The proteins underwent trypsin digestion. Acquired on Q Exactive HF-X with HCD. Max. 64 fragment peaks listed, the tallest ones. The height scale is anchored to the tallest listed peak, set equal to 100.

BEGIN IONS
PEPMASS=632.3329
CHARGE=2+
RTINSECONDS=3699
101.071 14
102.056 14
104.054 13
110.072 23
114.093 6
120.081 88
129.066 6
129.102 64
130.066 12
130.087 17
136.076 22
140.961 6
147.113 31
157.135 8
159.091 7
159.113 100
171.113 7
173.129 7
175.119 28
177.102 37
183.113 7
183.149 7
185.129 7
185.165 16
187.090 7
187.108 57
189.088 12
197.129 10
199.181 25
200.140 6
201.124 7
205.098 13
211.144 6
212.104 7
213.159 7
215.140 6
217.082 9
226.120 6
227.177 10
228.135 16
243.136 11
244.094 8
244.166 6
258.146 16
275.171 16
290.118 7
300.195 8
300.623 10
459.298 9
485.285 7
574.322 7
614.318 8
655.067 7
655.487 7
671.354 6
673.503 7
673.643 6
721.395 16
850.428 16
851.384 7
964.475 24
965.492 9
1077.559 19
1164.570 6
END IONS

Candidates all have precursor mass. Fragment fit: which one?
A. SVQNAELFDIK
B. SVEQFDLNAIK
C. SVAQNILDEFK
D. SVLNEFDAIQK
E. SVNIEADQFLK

Option D. Number of matched b and y ions: 3 for A, 3 for B, 4 for C, 10 for D and 6 for E.

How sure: 99%
Ions assigned:
| m/z | ion |
|---|---|
| 147.11 | y1 |
| 275.17 | y2 |
| 459.30 | y4 |
| 574.32 | y5 |
| 721.40 | y6 |
| 850.43 | y7 |
| 964.48 | y8 |
| 1077.56 | y9 |
| 187.11 | b2 |
| 300.20 | b3 |
| 129.10 | y1-H2O |
| 130.09 | y1-NH3 |
| 258.15 | y2-NH3 |
| 159.11 | a2 |
| 157.14 | int. AI-CO |
| 185.13 | int. AI |
| 185.17 | int. VL-CO |
| 200.14 | int. LN-CO |
| 213.16 | int. VL |
| 228.14 | int. LN |
| 244.09 | int. NE |
| 101.07 | Imm-Q |
| 102.06 | Imm-E |
| 120.08 | Imm-F |